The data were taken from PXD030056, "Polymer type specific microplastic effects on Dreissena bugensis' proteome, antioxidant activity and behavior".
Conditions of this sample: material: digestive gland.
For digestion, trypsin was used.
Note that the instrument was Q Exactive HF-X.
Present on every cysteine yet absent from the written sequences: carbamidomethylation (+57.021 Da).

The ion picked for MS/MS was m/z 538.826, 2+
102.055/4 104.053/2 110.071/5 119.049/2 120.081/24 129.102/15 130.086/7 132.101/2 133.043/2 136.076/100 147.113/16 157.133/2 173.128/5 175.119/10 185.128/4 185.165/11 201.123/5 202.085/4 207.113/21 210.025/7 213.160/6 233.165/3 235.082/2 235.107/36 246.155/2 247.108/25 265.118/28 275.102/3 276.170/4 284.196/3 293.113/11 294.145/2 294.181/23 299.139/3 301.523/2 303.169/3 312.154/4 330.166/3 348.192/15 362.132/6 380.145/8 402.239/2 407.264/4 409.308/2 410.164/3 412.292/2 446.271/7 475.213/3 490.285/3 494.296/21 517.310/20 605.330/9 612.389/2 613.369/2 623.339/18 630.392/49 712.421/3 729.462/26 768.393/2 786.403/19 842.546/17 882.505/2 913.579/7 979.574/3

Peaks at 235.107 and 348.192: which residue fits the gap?
Observed 113.085, residue mass 113.084, matched to leucine or isoleucine (L/I).

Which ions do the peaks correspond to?
y1: 175.119
y2: 246.155
y4: 446.271
y5: 517.310
y6: 630.392
y7: 729.462
y8: 842.546
y9: 913.579
b2: 235.107
b3: 348.192
y6-H2O: 612.389
b6-H2O: 613.369
a2: 207.113
int. AL-CO: 157.133
int. TV-CO: 173.128
int. AL: 185.128
int. LV-CO: 185.165
int. TV: 201.123
int. LV: 213.160
int. ALV: 284.196
imm(Y): 136.076

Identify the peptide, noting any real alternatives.
1. YALVLATVAR	99%

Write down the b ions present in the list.
b2 and b3.

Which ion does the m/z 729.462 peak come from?
That's y7 at m/z 729.462, in other words the last 7 residues (VLATVAR), charge 1+.

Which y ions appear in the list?
y1, y2, y4, y5, y6, y7, y8 and y9.